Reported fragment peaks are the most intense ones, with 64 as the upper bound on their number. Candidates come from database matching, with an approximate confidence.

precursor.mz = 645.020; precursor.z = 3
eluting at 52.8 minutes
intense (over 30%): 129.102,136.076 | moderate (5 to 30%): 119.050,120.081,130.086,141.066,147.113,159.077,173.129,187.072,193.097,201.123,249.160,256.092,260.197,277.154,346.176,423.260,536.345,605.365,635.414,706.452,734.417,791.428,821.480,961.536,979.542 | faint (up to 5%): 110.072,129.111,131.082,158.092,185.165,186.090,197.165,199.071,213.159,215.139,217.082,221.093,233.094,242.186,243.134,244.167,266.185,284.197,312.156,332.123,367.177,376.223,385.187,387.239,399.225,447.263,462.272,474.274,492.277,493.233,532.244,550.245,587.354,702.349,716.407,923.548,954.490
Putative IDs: {"KLYSLEGYGTDAVIYIK": 0.90}
Formula: C91H141N19O27
Matched intensity: 86%
Bond coverage: 13 of 16
Organism: Homo sapiens
Observed mass: 1932.038 Da
Residues the ladder does not order: K1-L2, Y3-S4, G9-T10
Marked peaks: y1-H2O (129.10), y1-NH3 (130.09), internal-GT-CO (131.08), immonium Y (136.08), internal-GT-H2O (141.07), y1 (147.11), internal-GT (159.08), internal-SL-CO (173.13), internal-VI-CO (185.17), internal-EG (187.07), internal-GY-CO (193.10), internal-TD-H2O (199.07), internal-SL (201.12), internal-VI (213.16), internal-LE-CO (215.14), internal-TD (217.08), internal-GY (221.09), b2 (242.19), internal-LE (243.13), internal-LY-CO (249.16), y2 (260.20), internal-LY (277.15), internal-AVI (284.20), internal-VIY (376.22), b3-H2O (387.24), internal-DAVI (399.23), y3 (423.26), internal-AVIY (447.26), b4-H2O (474.27), b4 (492.28), y4 (536.35), b5-H2O (587.35), b5 (605.37), y5 (635.41), y6 (706.45), b6-H2O (716.41), b6 (734.42), b7 (791.43), y7 (821.48), b8 (954.49), y9-H2O (961.54), y9 (979.54)

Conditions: The sample was obtained from Homo sapiens. Fragmented by HCD.